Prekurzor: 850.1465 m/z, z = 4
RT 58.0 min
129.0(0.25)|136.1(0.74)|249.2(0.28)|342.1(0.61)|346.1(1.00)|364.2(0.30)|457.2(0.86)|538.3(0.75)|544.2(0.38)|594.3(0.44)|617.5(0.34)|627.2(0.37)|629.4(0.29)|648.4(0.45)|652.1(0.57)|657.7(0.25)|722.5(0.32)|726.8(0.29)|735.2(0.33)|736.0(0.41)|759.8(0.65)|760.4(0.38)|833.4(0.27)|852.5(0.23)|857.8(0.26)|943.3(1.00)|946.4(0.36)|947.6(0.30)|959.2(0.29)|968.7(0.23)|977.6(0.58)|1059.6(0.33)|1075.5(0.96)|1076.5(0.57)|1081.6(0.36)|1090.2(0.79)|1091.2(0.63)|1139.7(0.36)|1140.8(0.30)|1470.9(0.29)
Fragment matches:
457.2,y4
594.3,y5 +H
722.5,y6 +Q
1075.5,y9 +PQQ
538.3,y9²⁺
943.3,y16²⁺
629.4,y16³⁺
759.8,y19³⁺ +PQS(+79.97)
364.2,b3 +VTY
977.6,b17²⁺
342.1,y3-H2O
833.4,y7-NH3
346.1,b3-H2O
1470.9,b26-H3PO4²⁺
968.7,b17-H2O²⁺ or y25-H2O³⁺
1090.2,y19-H3PO4²⁺ or y18²⁺
136.1,immonium Y
1076.5,y9 isotope
Peptide: VTYIPDEMATPQS(+79.97)PSQQLQQPQQQHPQGR
Estimated confidence: 50%
Also possible: VTYIPDEMAT(+79.97)PQSPSQQLQQPQQQHPQGR (25%); something else (25%)
Precursor neutral mass: 3396.557 Da

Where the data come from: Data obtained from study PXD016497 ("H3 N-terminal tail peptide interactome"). Sample origin: Xenopus laevis. The sample: material: egg extract; extract: biotinylated H3.3 N-terminal tail peptide pull-down, streptavidin beads. The enzyme used for digestion was trypsin. Tandem mass spectra were obtained on Orbitrap Fusion by means of HCD fragmentation. Fragment tolerance: 0.5 m/z.